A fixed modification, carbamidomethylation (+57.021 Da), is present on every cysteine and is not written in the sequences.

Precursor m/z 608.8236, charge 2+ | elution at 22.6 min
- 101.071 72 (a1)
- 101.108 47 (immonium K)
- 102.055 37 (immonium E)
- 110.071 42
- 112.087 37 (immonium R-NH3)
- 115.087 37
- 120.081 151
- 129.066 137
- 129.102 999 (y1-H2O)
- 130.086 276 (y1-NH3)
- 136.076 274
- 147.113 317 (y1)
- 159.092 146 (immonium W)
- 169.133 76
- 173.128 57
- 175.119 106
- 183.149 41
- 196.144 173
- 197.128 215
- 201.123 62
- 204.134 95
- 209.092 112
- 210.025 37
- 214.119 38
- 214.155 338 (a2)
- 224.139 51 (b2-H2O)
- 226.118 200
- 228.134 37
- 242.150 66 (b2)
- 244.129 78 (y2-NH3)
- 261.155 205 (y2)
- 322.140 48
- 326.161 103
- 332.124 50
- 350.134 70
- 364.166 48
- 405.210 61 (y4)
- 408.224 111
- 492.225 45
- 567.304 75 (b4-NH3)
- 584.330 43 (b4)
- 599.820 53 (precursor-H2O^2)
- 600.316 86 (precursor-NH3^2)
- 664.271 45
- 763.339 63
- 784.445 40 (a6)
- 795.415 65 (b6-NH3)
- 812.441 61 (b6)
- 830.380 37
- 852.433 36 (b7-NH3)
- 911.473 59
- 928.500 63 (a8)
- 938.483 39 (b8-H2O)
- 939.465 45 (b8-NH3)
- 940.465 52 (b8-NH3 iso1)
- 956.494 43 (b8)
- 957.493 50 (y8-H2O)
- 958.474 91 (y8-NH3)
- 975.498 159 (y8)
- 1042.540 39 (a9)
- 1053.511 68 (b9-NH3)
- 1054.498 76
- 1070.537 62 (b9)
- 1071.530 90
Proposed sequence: QIWRVEGSNK (99%)
Modified residues: none; Formula: C53H85N17O16; Error: -2.8 ppm; Cleavages seen: 5 of 9; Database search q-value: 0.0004; Protein: Gelsolin (GSN, Q28372); Location: 397-406; Species: Equus caballus; Precursor neutral mass: 1215.633 Da; Order not shown by the fragments: Q1-I2, W3-R4, V5-E6, G7-S8

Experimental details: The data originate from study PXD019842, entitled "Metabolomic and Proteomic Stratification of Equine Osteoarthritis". The sample is from Equus caballus. Recorded for this sample: material: synovial fluid; extract: ProteoMiner depleted. Proteolysis was carried out with trypsin. The instrument was Q Exactive.